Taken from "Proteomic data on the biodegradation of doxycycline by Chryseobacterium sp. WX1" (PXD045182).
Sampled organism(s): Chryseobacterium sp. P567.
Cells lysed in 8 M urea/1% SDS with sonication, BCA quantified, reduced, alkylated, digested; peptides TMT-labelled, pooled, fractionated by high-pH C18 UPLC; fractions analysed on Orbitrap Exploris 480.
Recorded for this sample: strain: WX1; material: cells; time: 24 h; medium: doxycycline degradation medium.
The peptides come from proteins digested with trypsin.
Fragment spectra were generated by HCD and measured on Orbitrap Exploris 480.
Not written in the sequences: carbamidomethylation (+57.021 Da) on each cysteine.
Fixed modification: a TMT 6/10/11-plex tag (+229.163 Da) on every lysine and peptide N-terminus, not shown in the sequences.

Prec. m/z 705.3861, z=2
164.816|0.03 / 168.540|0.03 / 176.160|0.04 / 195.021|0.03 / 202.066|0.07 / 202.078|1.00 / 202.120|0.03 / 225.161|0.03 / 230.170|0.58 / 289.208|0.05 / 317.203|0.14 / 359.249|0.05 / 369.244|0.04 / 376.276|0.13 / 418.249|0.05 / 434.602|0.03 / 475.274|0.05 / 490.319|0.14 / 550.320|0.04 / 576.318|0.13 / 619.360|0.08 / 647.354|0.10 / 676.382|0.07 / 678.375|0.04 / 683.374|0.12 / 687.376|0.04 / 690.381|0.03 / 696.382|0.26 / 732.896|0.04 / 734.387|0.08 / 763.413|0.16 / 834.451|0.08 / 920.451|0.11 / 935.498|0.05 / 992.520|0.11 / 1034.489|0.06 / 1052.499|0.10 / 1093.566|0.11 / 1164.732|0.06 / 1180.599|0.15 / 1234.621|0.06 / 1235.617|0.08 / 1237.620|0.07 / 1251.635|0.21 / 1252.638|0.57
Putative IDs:
1. STGTASGENK, very high
Calculated mass: 1408.7564 Da
Precursor mass error: +0.9 ppm
Share of listed intensity explained: 47%
Bonds covered: 9 of 9
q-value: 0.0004
Source protein: Cell division protein FtsZ (ftsZ, A0AAD1DVK5)
Residues: 234-243
Peptide ends: one end was not made by the enzyme
Peak identities:
164.816|0.03 (?) / 168.540|0.03 (?) / 176.160|0.04 (?) / 195.021|0.03 (?) / 202.066|0.07 (?) / 202.078|1.00 (?) / 202.120|0.03 (?) / 225.161|0.03 (?) / 230.170|0.58 (intact tag) / 289.208|0.05 (a1) / 317.203|0.14 (b1) / 359.249|0.05 (y1-NH3) / 369.244|0.04 (?) / 376.276|0.13 (y1) / 418.249|0.05 (b2) / 434.602|0.03 (?) / 475.274|0.05 (b3) / 490.319|0.14 (y2) / 550.320|0.04 (?) / 576.318|0.13 (b4) / 619.360|0.08 (y3) / 647.354|0.10 (b5) / 676.382|0.07 (y4) / 678.375|0.04 (?) / 683.374|0.12 (?) / 687.376|0.04 (?) / 690.381|0.03 (?) / 696.382|0.26 (p-H2O 2+) / 732.896|0.04 (?) / 734.387|0.08 (b6) / 763.413|0.16 (y5) / 834.451|0.08 (y6) / 920.451|0.11 (b8) / 935.498|0.05 (y7) / 992.520|0.11 (y8) / 1034.489|0.06 (b9) / 1052.499|0.10 (?) / 1093.566|0.11 (y9) / 1164.732|0.06 (?) / 1180.599|0.15 (?) / 1234.621|0.06 (?) / 1235.617|0.08 (?) / 1237.620|0.07 (?) / 1251.635|0.21 (?) / 1252.638|0.57 (?)